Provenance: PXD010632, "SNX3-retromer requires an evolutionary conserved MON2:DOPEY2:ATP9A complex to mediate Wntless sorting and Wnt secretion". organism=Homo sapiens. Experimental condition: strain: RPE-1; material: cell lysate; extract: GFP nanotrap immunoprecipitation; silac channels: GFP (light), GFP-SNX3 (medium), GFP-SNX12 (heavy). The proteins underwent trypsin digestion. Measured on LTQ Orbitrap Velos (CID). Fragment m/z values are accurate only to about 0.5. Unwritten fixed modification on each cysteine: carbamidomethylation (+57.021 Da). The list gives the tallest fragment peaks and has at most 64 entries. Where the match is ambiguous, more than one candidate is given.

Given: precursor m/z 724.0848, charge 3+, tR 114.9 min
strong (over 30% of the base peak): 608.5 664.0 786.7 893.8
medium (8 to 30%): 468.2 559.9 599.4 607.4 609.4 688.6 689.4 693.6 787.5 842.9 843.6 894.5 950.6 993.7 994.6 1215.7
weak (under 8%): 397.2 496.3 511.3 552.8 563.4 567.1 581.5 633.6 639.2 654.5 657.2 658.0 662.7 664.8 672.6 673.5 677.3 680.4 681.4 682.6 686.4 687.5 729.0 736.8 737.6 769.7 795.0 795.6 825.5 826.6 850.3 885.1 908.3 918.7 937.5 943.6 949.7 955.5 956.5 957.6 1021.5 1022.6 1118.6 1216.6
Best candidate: ALSITLVQEPPPVSTVVHFK[Label:13C(6)15N(2)] (confidence 99%)
Molecular formula: C95[13C]6H164N22[15N]2O28
Calculated monoisotopic mass: 2169.2289 Da
Error: +1.7 ppm
Matched intensity: 48%
Backbone bonds with an ion: 9 of 19
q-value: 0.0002
Organism: Homo sapiens
Assigned peaks: 468.2 = b5-18; 559.9 = y10(2+); 599.4 = b6; 608.5 = y11(2+); 680.4 = b7-18; 736.8 = y13(2+); 786.7 = y14(2+); 825.5 = y7; 842.9 = y15(2+); 893.8 = y16(2+); 937.5 = b9-18; 955.5 = b9; 993.7 = y18(2+); 1021.5 = y9; 1022.6 = y9 M+1; 1118.6 = y10; 1215.7 = y11; 1216.6 = y11 M+1